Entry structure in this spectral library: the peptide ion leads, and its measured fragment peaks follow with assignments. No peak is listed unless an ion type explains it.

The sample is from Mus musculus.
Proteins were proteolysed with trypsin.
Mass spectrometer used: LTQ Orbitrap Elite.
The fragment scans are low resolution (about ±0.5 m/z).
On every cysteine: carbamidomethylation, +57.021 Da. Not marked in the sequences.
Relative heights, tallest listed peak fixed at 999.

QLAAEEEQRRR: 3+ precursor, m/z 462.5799
175.3 35 y1+
308.3 164 y4++
358.6 95 y8+++
372.8 110 y5++
382.3 280 y9+++
437.2 287 y6++
456.7 535 parent-H2O+++
492.9 95 y7-H2O++
502.0 423 y7++
537.5 413 y8++
573.0 999 y9++
Posterior probability: 99%

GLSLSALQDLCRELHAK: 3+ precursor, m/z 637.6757
258.1 33 b3+
371.3 28 b4+
575.1 334 y15-H2O+++
581.1 208 y15+++
692.2 267 y11++
727.6 386 y12++
771.2 962 y13++
827.9 211 y14++
871.2 999 y15++
Posterior probability: 99%